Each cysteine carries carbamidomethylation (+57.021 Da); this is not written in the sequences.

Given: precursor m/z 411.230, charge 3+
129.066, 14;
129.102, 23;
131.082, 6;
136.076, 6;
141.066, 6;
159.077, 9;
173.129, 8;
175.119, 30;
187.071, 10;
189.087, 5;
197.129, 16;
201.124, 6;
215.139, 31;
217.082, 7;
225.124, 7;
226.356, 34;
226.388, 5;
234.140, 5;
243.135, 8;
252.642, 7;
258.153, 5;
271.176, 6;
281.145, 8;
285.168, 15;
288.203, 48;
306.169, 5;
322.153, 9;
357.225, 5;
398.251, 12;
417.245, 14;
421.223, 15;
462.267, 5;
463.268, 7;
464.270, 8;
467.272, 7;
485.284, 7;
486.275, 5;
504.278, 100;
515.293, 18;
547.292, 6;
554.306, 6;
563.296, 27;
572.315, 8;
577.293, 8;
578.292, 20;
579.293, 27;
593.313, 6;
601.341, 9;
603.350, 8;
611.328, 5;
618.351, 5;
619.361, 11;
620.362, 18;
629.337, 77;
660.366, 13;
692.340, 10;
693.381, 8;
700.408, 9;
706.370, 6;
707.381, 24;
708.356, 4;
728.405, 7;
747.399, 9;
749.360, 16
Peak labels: 175.119 [y1 +R]; 288.203 [y2 +I]; 417.245 [y3 +E]; 504.278 [y4 +S]; 252.642 [y4(2+)]; 603.350 [y5 +V]; 660.366 [y6 +G]; 747.399 [y7 +S]; 285.168 [b2 +RQ]; 398.251 [b3 +L]; 485.284 [b4 +S]; 572.315 [b5 +S]; 629.337 [b6 +G]; 728.405 [b7 +V]; 271.176 [y2-NH3]; 467.272 [b4-H2O]; 234.140 [b4-H2O(2+)]; 554.306 [b5-H2O]; 611.328 [b6-H2O]; 306.169 [b6-H2O(2+)]; 601.341 [a6]; 700.408 [a7]; 173.129 [int LS-CO]; 189.087 [int SE-CO]; 201.124 [int LS]; 215.139 [int EI-CO]; 217.082 [int SE]; 225.124 [int EI-H2O]; 243.135 [int EI]
Leading candidate: RQLSSGVSEIR
Confidence: 0.99
Molecular formula: C50H90N18O18 | Matched intensity: 54% | Cleavages seen: 9 of 10 | Protein: Heat shock protein beta-1 (HSPB1, P04792) | Residues: 79-89 | Species: Homo sapiens | Observed mass: 1230.668 Da | Residues the ladder does not order: R1-Q2

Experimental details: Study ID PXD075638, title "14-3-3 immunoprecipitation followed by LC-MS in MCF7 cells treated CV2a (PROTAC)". Sample organism: Homo sapiens. The sample: strain: MCF7; material: cells; extract: pan-14-3-3 immunoprecipitation. Enzyme used for proteolysis: trypsin. Instrument and fragmentation method: Orbitrap Exploris 480, HCD.